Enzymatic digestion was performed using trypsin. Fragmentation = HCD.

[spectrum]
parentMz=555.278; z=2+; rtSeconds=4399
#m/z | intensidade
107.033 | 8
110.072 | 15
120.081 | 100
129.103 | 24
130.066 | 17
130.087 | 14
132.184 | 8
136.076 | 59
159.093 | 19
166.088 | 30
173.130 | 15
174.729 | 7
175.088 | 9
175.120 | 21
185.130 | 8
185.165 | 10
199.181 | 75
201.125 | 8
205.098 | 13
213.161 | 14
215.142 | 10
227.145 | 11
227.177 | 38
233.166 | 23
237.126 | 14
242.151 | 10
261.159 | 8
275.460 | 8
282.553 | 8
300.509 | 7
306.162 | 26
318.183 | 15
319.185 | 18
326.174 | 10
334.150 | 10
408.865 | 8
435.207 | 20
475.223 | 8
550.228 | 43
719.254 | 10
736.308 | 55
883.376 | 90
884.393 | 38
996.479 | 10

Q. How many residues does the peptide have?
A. The peptide is 8 residues long.

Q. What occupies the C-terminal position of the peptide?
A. The residue is arginine (R).

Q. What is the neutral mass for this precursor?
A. 1108.541 Da, which is the difference m/z − 1.00728 multiplied by 2.

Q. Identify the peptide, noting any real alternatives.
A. LLFWDEMR - 99%

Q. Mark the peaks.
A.
mz,ion
120.08,imm. F
883.38,y6+
199.18,a2+
736.31,y5+
550.23,y4+
227.18,b2+
306.16,y2+
233.17,int. LF-CO
175.12,y1+
435.21,y3+
159.09,imm. W
996.48,y7+
261.16,int. LF

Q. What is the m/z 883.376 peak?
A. m/z 883.376: y6+, the last 6 residues (FWDEMR), charge 1+.